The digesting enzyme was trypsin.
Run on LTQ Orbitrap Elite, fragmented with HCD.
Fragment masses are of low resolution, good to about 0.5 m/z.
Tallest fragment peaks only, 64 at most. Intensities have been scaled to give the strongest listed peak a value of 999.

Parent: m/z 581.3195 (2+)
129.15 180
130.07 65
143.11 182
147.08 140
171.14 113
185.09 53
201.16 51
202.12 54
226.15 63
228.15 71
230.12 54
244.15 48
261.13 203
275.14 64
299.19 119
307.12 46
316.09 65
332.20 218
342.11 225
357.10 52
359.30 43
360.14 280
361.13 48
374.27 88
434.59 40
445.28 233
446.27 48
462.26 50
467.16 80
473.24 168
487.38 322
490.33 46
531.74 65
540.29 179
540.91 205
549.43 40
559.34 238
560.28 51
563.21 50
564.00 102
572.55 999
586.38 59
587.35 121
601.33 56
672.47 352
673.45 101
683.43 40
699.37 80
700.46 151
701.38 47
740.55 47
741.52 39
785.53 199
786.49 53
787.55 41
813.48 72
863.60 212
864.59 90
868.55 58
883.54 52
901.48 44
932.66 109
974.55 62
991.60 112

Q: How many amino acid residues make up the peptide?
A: 10 residues.

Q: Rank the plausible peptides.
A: QTM(ox)ILNIANK
How sure: 0.99
Alternatives: none

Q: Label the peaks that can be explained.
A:
129.15  y1-H2O
147.08  y1
202.12  a2
230.12  b2
244.15  y2-NH3
261.13  y2
332.20  y3
360.14  b3-NH3
361.13  b3-NH3 13C
445.28  y4
446.27  y4 13C
462.26  a4
473.24  b4-NH3
490.33  b4
559.34  y5
560.28  y5 13C
572.55  prec-H2O^2
586.38  b5-NH3
672.47  y6
673.45  y6 13C
699.37  b6-H2O
785.53  y7
786.49  y7 13C
813.48  b7-NH3
883.54  b8-H2O
901.48  b8
932.66  y8

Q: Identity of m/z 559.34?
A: You are looking at y5 at m/z 559.34, which corresponds to the last 5 residues (NIANK), charge 1+.